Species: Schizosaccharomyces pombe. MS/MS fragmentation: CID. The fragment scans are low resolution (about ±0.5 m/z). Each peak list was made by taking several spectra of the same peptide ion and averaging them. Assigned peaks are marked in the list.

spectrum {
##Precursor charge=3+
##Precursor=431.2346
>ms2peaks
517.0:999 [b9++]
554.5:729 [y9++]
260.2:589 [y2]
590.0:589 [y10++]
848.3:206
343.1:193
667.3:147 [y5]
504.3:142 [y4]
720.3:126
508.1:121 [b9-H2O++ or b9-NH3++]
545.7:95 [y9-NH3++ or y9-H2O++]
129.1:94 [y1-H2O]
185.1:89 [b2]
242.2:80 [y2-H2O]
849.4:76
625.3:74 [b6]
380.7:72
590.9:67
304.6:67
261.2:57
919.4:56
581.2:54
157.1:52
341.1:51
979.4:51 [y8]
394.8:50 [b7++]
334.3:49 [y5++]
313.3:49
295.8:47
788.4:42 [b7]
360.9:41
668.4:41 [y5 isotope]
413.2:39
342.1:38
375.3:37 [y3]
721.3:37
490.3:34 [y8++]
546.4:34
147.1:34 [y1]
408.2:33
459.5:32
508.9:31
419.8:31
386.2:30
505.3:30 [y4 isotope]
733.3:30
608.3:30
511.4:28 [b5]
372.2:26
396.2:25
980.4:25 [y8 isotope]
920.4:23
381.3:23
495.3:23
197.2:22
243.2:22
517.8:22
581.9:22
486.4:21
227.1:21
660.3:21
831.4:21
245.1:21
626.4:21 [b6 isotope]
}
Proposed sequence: LAKPTNYEDIK
Certainty: 99%
Modified residues: none | Chemical formula: C58H94N14O19 | Monoisotopic mass: 1290.6820 Da